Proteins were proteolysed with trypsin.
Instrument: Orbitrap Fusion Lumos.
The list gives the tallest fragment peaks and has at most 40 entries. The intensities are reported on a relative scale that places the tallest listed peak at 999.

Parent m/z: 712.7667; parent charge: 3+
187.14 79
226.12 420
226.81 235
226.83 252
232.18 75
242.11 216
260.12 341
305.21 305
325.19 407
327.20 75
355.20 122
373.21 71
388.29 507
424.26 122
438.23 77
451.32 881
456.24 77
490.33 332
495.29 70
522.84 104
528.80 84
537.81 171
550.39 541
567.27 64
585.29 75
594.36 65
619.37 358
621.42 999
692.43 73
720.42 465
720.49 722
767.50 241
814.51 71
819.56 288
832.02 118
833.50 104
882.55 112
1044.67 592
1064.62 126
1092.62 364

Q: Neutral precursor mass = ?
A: 2135.278 Da, the result of (m/z minus 1.00728) times 3.

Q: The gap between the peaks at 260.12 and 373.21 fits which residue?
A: Difference 113.09, in line with leucine or isoleucine (L/I) (residue mass 113.08).

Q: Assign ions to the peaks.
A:
621.42	y3
451.32	y1
720.49	y4
1044.67	y7
550.39	y2
720.42	int. TEGK(+304.21)
226.12	int. PQ
325.19	int. PQV
1092.62	b8
619.37	int. EGK(+304.21)
260.12	b3
490.33	int. GK(+304.21)
305.21	cleaved tag
819.56	y5
767.50	y9++
242.11	b3-H2O
537.81	b8-H2O++
1064.62	a8
355.20	b4-H2O
424.26	int. PQVV
832.02	y10++
882.55	y11++
522.84	y7++
456.24	b5-H2O
327.20	int. QVV
585.29	b6-H2O
373.21	b4
495.29	int. PQVVA
594.36	int. PQVVAV

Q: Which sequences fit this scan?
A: TGTLTEGK(+304.21)PQVVAVK(+304.21) (confidence 0.99)

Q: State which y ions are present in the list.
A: y1, y2, y3, y4, y5, y7, y9, y10 and y11.